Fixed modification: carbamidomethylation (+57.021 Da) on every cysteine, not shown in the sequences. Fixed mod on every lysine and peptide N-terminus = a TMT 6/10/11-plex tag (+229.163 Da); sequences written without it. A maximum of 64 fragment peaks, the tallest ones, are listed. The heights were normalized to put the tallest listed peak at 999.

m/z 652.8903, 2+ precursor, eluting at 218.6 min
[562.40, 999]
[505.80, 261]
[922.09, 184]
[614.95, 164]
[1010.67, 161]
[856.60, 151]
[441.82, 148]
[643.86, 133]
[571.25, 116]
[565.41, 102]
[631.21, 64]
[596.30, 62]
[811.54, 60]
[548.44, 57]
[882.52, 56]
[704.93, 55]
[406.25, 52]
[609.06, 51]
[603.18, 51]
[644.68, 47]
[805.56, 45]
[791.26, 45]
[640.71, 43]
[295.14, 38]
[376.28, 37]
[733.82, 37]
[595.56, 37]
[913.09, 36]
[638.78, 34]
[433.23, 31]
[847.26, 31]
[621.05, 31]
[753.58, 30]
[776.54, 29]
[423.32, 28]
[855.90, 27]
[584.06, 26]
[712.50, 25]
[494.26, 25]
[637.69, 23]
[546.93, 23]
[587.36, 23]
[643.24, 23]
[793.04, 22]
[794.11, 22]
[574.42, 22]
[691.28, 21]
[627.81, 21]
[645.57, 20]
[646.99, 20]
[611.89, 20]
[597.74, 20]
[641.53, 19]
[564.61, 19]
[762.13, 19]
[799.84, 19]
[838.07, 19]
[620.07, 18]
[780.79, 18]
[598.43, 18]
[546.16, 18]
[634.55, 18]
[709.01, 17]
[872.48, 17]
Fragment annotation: y2 295.14; y3 423.32; y4 494.26; p-H2O^2 643.86; b4 712.50; b5 811.54; b6 882.52; b7 1010.67
Match: LLQQVAQIY (fair)
Measured neutral mass: 1303.766 Da

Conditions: organism=Rattus norvegicus. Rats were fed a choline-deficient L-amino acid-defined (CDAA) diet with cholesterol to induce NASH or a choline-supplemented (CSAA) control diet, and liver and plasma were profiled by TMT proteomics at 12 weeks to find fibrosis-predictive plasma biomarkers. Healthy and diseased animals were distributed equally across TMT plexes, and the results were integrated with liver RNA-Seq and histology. Sample details: strain: Han Wistar (RjHan:WI); time: 12 weeks on diet; diet: CDAA and CSAA animals mixed in one TMT plex. enzyme=trypsin. Acquisition: CID on Orbitrap Fusion Lumos. Fragment m/z values are accurate only to about 0.5.